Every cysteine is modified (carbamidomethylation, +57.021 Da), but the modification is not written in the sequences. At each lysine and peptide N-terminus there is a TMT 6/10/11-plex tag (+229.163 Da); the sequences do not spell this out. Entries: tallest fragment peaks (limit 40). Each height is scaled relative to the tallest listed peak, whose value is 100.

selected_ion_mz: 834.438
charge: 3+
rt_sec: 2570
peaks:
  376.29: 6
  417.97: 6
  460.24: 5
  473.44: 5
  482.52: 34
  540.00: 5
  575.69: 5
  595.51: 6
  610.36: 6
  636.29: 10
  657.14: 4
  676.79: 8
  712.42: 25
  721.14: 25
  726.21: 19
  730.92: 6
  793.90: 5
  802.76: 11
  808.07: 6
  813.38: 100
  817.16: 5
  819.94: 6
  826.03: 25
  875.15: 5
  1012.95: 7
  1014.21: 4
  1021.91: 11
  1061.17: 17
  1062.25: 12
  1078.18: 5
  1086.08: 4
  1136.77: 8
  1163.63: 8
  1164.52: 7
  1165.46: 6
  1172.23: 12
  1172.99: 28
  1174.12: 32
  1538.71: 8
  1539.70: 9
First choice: TEGTQEADQYADEKTK
Reliability: 0.99
Matched intensity: 26% | From protein: A-kinase anchor protein 12 (AKAP12, Q02952) | Residues: 1261-1276 | Species: Homo sapiens | Measured neutral mass: 2500.292 Da | Residues whose order the peaks leave open: G3-D8, K14-T15
What each peak is: 376.29 y1+ | 417.97 y3++ | 460.24 b2+ | 482.52 y4++ | 540.00 y5++ | 575.69 y6++ | 595.51 b9++ | 657.14 y7++ | 676.79 b10++ | 721.14 y8++ | 1021.91 y14++ | 1086.08 y15++ | 1538.71 b12+ | 1539.70 b12+ iso1

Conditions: The sample material stems from Homo sapiens. Sample details: run type: fraction series; material: hiPSC-derived pancreatic endocrine cells and adult pancreatic islets (mixed in TMT pool); extract: basic pH reversed-phase peptide fraction. Protease for the digest: trypsin. The measurements used Orbitrap Fusion as the mass spectrometer and CID for fragmentation. Expect fragment mass errors of up to 0.5 m/z.